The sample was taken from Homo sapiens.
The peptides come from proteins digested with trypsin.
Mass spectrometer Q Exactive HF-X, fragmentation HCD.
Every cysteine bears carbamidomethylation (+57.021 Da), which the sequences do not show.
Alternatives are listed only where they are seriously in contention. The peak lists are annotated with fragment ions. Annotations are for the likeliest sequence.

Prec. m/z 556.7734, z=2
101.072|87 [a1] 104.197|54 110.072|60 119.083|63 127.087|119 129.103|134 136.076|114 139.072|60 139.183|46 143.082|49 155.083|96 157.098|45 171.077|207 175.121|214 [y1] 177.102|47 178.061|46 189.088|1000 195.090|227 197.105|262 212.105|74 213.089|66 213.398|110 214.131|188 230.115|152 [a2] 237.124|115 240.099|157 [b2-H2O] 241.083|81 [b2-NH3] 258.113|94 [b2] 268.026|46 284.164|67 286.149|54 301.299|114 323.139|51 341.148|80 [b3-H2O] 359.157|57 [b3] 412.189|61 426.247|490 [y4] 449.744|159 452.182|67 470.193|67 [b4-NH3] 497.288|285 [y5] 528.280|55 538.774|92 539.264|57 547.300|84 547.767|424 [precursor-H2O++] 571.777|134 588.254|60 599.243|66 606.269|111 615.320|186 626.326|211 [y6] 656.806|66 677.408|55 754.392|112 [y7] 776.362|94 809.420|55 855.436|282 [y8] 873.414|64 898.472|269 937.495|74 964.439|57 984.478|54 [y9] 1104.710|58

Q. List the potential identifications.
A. QETQEAPGPR
Assignment confidence: very strong, 99%

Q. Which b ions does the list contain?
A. b2 and b3.

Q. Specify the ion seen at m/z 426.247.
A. m/z 426.247 is identified as y4, representing the last 4 residues (PGPR), charge 1+.